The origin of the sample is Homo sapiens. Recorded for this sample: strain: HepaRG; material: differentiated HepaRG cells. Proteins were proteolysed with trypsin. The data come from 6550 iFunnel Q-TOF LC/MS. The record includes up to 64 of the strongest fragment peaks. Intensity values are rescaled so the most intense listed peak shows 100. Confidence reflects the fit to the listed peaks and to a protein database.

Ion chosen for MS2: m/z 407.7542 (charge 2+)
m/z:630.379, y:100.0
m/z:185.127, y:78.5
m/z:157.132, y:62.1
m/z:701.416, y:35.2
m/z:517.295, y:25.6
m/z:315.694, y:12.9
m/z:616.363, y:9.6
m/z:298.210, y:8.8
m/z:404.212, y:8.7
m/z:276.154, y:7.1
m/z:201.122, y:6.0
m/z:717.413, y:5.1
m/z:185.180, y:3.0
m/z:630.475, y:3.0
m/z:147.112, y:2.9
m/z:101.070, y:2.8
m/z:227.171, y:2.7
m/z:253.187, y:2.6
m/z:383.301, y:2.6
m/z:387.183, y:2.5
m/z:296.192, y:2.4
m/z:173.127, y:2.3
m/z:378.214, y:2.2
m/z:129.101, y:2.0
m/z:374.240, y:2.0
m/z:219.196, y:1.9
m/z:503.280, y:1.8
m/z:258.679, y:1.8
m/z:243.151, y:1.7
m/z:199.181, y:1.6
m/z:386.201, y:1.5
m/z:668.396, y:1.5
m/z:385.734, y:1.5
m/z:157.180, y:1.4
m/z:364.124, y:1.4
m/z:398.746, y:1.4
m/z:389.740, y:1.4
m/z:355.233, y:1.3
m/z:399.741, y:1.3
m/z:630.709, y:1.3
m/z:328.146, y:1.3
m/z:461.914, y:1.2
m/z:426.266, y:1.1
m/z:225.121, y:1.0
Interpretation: LALIQEK (99%)
Chemical formula: C37H67N9O11 | Monoisotopic mass: 813.4960 Da | Error: -2.6 ppm | Matched intensity: 85% | Bond coverage: 6 of 6 | From protein: Glutathione S-transferase A2 (GSTA2, P09210) | Residues: 121-127 | Organism: Homo sapiens | Observed mass: 813.494 Da | Order not fixed by the main ion series: none
Peak annotations: y5 630.379; b2 185.127; a2 157.132; y6 701.416; y4 517.295; y5^2 315.694; b3 298.210; y3 404.212; y2 276.154; y1 147.112; Imm-Q 101.070; y3-17 387.183; y1-18 129.101; y3-18 386.201; b6 668.396; precursor-18^2 398.746; internal LIQ 355.233; internal ALIQ 426.266